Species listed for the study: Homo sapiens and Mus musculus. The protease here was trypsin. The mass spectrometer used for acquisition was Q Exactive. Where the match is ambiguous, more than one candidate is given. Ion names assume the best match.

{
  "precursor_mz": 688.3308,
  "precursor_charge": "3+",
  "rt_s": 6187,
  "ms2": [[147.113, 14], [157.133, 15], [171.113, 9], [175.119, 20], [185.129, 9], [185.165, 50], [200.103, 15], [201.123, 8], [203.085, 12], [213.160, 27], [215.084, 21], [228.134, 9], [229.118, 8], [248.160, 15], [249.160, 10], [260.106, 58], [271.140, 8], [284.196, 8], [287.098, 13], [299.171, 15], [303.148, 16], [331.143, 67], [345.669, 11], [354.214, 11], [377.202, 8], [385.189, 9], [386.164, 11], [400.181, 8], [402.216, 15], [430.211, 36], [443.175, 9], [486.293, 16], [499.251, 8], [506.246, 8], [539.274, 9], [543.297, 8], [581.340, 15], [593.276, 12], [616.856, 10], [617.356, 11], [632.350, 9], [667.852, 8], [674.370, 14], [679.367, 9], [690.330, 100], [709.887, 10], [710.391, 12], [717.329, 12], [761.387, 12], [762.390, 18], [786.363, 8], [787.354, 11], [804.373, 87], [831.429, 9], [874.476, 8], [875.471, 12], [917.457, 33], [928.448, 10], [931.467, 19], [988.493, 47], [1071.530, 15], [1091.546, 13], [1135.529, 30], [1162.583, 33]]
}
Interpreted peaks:
147.11	y1 +K
248.16	y2 +T
377.20	y3 +E
506.25	y4 +E
593.28	y5 +S
690.33	y6 +P
345.67	y6 2+
804.37	y7 +N
917.46	y8 +I
988.49	y9 +A
1135.53	y10 +M(+15.99)
260.11	b3 +GAM
331.14	b4 +A
430.21	b5 +V
543.30	b6 +I
928.45	b10
786.36	y7-H2O
1071.53	y10-CH4SO
303.15	a4
402.22	a5
157.13	internal AI-CO
171.11	internal AV
185.13	internal AI
185.17	internal VI-CO
201.12	internal ID-CO
203.09	internal AM
213.16	internal VI
228.13	internal IN
229.12	internal ID
271.14	internal GNV
284.20	internal AVI
287.10	internal DGN
299.17	internal AIN
386.16	internal DGNV
400.18	internal IDGN
443.18	internal PSEE
Potential peptides:
1) GAMAVIDGNVM(+15.99)AINPSEETK, probability 99%
Mods: oxidation on M11
Molecular formula: C85H143N23O32S2
Matched intensity: 69%
Bond coverage: 14 of 19
Measured neutral mass: 2061.971 Da
Order taken from the database: G1-M3, D7-V10